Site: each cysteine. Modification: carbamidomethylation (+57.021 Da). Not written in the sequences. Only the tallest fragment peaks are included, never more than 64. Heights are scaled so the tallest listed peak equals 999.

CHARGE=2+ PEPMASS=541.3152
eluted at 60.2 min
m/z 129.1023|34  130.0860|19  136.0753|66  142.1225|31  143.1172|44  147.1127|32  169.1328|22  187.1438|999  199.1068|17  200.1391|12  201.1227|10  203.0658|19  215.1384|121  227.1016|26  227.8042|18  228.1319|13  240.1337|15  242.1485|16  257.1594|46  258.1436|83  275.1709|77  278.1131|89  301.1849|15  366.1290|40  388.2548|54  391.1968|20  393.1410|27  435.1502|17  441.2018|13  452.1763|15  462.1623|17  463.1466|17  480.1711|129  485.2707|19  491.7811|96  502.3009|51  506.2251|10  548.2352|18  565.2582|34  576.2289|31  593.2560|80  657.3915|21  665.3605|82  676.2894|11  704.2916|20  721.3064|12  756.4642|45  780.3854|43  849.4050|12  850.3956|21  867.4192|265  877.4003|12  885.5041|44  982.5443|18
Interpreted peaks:
129.1023 → y1-H2O
130.0860 → y1-NH3
147.1127 → y1
169.1328 → a2
301.1849 → y3
491.7811 → y9++
657.3915 → y6
756.4642 → y7
885.5041 → y8
982.5443 → y9
Candidate: VPEVDIKGPK 90%
PTMs: none
Precursor error: -1.9 ppm
Matched intensity: 11%
Bond coverage: 6 of 9
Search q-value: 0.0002
Protein match: AHNAK nucleoprotein (Ahnak, E9Q616)
Precursor neutral mass: 1080.616 Da
Order not fixed by the main ion series: D5-K7, G8-P9

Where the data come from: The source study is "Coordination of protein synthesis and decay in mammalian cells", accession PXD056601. Species: Mus musculus. Proteins were cut into peptides with trypsin. The peptide ions were fragmented by HCD; the mass spectrometer was Orbitrap Exploris 480.